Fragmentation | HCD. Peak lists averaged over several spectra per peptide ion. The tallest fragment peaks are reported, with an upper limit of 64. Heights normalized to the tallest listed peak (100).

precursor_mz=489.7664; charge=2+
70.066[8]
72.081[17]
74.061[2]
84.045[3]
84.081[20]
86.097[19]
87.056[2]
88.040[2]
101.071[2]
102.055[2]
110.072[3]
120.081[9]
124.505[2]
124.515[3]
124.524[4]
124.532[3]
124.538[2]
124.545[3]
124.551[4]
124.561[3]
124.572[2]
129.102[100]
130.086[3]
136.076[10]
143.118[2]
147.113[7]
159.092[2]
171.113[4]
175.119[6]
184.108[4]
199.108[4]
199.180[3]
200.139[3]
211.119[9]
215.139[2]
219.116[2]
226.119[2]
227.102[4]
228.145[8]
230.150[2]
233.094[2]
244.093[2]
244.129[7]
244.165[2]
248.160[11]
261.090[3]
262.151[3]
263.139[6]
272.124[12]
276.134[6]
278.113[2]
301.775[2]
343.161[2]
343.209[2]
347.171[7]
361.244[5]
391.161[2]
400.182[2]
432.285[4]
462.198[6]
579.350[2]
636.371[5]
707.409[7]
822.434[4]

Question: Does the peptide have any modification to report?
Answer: Yes. Modification(s): carbamidomethylation on the N-terminus.

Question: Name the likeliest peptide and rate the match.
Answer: [Carbamidomethyl]-VDAGFAITK
P(correct): 0.95

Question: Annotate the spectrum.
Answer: y1 147.11, y2 248.16, y3 361.24, y4 432.29, y5 579.35, y6 636.37, y7 707.41, y8 822.43, b2 272.12, b3 343.16, b4 400.18, y1-NH3 130.09, y2-H2O 230.15, a1 129.10, a2 244.13, internal IT 215.14, internal FA 219.12, internal DAG 244.09, internal AGF 276.13, internal AGFA 347.17, internal DAGF 391.16, imm(V) 72.08, imm(T) 74.06, imm(K-NH3) 84.08, imm(L/I) 86.10, imm(D) 88.04, imm(F) 120.08